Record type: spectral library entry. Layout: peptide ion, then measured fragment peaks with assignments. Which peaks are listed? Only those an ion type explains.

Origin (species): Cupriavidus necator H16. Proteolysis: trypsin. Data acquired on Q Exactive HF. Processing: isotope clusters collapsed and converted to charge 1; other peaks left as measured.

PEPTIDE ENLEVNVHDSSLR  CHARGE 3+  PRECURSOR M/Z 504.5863
102.06 ... 82 [a1]
110.07 ... 100 [immonium H]
158.09 ... 13 [y1-NH3]
175.12 ... 39 [y1]
183.11 ... 36 [internal-SL-H2O]
186.12 ... 35 [internal-VN-CO]
201.12 ... 37 [internal-SL]
214.12 ... 58 [internal-VN]
215.14 ... 25 [internal-LE-CO]
226.08 ... 57 [b2-H2O]
229.12 ... 8 [internal-EV]
237.13 ... 10 [internal-VH]
243.13 ... 28 [internal-LE]
244.09 ... 34 [b2]
253.09 ... 9 [internal-HD]
325.15 ... 18 [internal-EVN-H2O]
339.17 ... 12 [b3-H2O]
343.16 ... 10 [internal-EVN]
357.17 ... 8 [b3]
462.27 ... 38 [y4]
577.29 ... 75 [y5]
714.35 ... 79 [y6]
813.42 ... 22 [y7]
927.46 ... 21 [y8]
Match confidence: 99%

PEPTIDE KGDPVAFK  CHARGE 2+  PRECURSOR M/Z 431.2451
120.08 ... 68 [immonium F]
129.10 ... 100 [y1-H2O]
130.09 ... 58 [y1-NH3]
147.11 ... 55 [y1]
169.10 ... 12 [b2-NH3]
268.17 ... 15 [internal-PVA]
284.12 ... 19 [b3-NH3]
294.18 ... 21 [y2]
301.15 ... 20 [b3]
365.22 ... 17 [y3]
561.34 ... 23 [y5]
568.31 ... 10 [b6]
733.39 ... 10 [y7]
Match confidence: 99%

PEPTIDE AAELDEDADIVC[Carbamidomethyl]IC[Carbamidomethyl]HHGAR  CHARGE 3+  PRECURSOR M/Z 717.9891
102.06 ... 43 [immonium E]
110.07 ... 10 [immonium H]
115.09 ... 73 [a2]
143.08 ... 100 [b2]
173.09 ... 7 [internal-AE-CO]
175.12 ... 16 [y1]
187.07 ... 6 [internal-DA]
201.09 ... 15 [internal-AE]
201.12 ... 6 [internal-LD-CO]
217.08 ... 7 [internal-DE-CO]
229.12 ... 8 [internal-LD]
244.13 ... 5 [a3]
245.08 ... 18 [internal-DE]
246.16 ... 6 [y2]
272.12 ... 40 [b3]
302.10 ... 14 [internal-DAD]
303.18 ... 17 [y3]
360.10 ... 12 [internal-DED]
431.14 ... 10 [internal-DEDA]
440.24 ... 16 [y4]
577.30 ... 9 [y5]
737.32 ... 17 [y6]
850.41 ... 7 [y7]
1010.45 ... 30 [y8]
1109.50 ... 23 [y9]
1222.58 ... 8 [y10]
1337.61 ... 5 [y11]
Match confidence: 99%